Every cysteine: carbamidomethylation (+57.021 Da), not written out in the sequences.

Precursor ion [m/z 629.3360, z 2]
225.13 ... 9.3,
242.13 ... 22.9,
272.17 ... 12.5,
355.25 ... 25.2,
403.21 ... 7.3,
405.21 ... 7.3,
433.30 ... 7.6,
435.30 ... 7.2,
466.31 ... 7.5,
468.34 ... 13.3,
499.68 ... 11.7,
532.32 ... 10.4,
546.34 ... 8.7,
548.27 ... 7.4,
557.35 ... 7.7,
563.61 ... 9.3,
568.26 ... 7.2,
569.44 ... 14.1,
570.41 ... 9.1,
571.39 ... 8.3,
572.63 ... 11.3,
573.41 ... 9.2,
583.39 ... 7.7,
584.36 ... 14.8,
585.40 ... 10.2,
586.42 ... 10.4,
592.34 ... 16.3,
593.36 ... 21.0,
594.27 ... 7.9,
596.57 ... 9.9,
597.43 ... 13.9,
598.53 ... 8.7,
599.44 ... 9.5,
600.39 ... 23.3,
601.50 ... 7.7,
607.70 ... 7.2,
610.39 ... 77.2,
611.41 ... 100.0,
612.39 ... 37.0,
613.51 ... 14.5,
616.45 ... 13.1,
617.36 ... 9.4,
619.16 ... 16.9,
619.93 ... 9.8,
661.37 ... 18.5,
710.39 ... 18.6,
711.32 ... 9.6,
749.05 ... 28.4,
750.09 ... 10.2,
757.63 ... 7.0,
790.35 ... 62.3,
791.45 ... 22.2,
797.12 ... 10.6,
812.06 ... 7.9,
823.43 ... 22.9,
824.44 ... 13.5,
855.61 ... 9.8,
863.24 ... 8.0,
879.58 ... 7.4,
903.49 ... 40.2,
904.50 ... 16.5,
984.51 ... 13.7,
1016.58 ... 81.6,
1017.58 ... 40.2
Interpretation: no confident match
Neutral mass: 1256.657 Da

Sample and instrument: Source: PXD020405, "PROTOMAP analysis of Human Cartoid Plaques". This one is from Homo sapiens. Recorded for this sample: material: carotid atherosclerotic plaque tissue; clinical group: carotid atherosclerosis; method: SDS-PAGE in-gel tryptic digest, label-free LC-MS/MS; fraction: gel band 14. Proteins were digested with trypsin. Peptide fragmentation: CID. Fragment tolerance: 0.5 m/z.